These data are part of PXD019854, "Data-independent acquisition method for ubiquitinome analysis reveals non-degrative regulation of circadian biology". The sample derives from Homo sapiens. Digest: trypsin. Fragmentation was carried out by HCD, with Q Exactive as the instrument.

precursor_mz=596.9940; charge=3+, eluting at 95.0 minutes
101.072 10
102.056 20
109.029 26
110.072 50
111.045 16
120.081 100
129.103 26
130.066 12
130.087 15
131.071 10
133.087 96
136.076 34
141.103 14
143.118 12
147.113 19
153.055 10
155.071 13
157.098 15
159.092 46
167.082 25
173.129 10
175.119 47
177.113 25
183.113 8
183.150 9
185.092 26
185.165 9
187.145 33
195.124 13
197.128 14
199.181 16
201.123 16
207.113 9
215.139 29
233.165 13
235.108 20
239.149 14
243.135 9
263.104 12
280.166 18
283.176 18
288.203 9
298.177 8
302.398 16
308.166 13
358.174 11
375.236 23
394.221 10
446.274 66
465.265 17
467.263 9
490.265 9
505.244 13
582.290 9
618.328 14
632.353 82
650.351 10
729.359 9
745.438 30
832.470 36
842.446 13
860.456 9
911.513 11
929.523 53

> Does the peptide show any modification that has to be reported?
Yes, the peptide bears a diglycine remnant of ubiquitin on K3.

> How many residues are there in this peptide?
Residue count: 14.

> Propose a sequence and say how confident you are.
  ELK(gg)DFLPSLWASIR (99%)

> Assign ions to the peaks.
102.056  a1
120.081  Imm-F
157.098  internal PS-CO
159.092  Imm-W
167.082  internal PS-H2O
173.129  internal SL-CO
175.119  y1
183.113  internal SL-H2O
185.092  internal PS
201.123  internal SL
215.139  a2
235.108  internal DF-CO
243.135  b2
263.104  internal DF
280.166  internal LPS-H2O
288.203  y2
298.177  internal LPS
308.166  y5-NH3 2+
358.174  internal K(gg)D
375.236  y3
446.274  y4
465.265  y8 2+
467.263  b3-H2O
505.244  internal K(gg)DF
582.290  b4-H2O
618.328  internal LK(gg)DF
632.353  y5
729.359  b5-H2O
745.438  y6
832.470  y7
842.446  b6-H2O
860.456  b6
911.513  y8-H2O
929.523  y8

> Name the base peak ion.
Peak at m/z 120.081, assigned Imm-F: the immonium ion of phenylalanine.

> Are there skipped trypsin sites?
It has none.

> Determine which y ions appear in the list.
y1, y2, y3, y4, y5, y6, y7 and y8.